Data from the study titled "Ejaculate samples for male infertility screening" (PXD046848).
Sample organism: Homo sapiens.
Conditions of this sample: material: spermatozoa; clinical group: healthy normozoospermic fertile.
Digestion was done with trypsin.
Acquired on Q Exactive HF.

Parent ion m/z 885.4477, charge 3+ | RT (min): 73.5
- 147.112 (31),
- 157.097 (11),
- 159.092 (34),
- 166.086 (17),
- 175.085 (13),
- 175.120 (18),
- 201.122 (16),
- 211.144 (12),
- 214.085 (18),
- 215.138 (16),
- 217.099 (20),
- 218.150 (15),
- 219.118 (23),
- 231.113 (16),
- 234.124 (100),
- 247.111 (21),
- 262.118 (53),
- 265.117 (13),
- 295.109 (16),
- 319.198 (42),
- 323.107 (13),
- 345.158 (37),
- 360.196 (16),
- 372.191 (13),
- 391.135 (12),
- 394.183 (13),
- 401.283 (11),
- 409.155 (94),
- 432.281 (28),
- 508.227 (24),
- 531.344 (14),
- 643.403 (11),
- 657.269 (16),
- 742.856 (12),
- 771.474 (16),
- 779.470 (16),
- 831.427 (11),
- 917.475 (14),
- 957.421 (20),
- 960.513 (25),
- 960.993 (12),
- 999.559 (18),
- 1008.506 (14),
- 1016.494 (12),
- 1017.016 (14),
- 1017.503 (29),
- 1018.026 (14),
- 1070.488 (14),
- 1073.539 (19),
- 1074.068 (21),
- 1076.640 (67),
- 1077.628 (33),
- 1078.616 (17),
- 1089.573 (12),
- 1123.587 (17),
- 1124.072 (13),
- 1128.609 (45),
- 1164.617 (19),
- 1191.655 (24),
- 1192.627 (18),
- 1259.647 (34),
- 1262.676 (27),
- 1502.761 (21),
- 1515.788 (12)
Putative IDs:
1. NFM(+15.99)VIN(+0.98)SVAFDHADPSIFTVLTAK (moderate, 80%)
2. NFM(+15.99)VINSVAFDHADPSIFTVLTAK with an M+1 precursor (very low, 10%)
The 1 Da shift has two readings: isotope or deamidation.
Protein: Homogentisate 1,2-dioxygenase (HGD, Q93099) | Protein positions: 281-304 | Organism: Homo sapiens | Measured neutral mass: 2653.321 Da
Identified fragments (top candidate): 147.112 (y1), 201.122 (y2-NH3), 215.138 (int. LT), 218.150 (y2), 234.124 (a2), 247.111 (int. M(+15.99)V), 262.118 (b2), 295.109 (int. FM(+15.99)), 319.198 (y3), 345.158 (b3-CH4SO), 360.196 (int. M(+15.99)VI), 409.155 (b3), 432.281 (y4), 508.227 (b4), 531.344 (y5), 779.470 (y7), 831.427 (y15(2+)), 1008.506 (y19-H2O(2+)), 1017.503 (y19(2+)), 1074.068 (y20(2+)), 1076.640 (y10), 1123.587 (y21(2+)), 1191.655 (y11), 1262.676 (y12)